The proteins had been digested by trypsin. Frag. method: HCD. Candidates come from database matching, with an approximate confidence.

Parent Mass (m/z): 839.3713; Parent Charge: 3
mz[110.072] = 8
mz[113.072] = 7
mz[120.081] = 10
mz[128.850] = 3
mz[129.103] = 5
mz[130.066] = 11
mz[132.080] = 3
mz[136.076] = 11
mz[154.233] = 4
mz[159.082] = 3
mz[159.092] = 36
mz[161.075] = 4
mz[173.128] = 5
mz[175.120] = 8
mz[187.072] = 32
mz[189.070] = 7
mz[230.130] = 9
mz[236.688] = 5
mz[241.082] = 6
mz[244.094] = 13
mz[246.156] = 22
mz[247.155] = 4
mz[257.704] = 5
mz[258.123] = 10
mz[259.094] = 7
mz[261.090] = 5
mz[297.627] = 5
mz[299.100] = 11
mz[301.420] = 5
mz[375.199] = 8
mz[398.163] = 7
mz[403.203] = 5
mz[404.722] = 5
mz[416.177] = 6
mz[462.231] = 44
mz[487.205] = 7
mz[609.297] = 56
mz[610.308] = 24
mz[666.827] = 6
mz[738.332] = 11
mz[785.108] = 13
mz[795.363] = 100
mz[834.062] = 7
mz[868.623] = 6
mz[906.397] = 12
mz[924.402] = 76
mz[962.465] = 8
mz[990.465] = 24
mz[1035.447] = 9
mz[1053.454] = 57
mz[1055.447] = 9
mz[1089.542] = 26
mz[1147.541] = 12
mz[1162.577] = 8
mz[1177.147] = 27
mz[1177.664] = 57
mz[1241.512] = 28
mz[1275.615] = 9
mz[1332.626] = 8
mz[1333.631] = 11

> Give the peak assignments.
[(175.12, "y1 +R"), (246.16, "y2 +A"), (375.20, "y3 +E"), (462.23, "y4 +S"), (609.30, "y5 +F"), (738.33, "y6 +E"), (795.36, "y7 +G"), (924.40, "y8 +E"), (1053.45, "y9 +E"), (1241.51, "y11 +GM"), (258.12, "b2 +WA"), (990.47, "b7"), (1089.54, "b8 +V"), (1275.62, "b10 +GE"), (1332.63, "b11 +G"), (906.40, "y8-H2O"), (1035.45, "y9-H2O"), (230.13, "a2"), (962.47, "a7"), (161.08, "internal GM-CO"), (187.07, "internal GE"), (189.07, "internal GM"), (241.08, "internal EE-H2O"), (244.09, "internal GEG"), (259.09, "internal EE"), (261.09, "internal ME"), (110.07, "Imm-H"), (120.08, "Imm-F"), (136.08, "Imm-Y"), (159.09, "Imm-W"), (1333.63, "b11 13C")]

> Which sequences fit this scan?
WAFVHWYVGEGMEEGEFSEAR
Conf.: 99%

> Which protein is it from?
Tubulin alpha-3E chain (TUBA3E, Q6PEY2), residues 402 to 422.

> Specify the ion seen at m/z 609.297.
It is y5 at m/z 609.297: the last 5 residues (FSEAR), charge 1+.

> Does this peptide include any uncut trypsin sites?
No site was missed.

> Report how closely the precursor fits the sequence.
A theoretical m/z of 839.3707 puts the error at +0.7 ppm.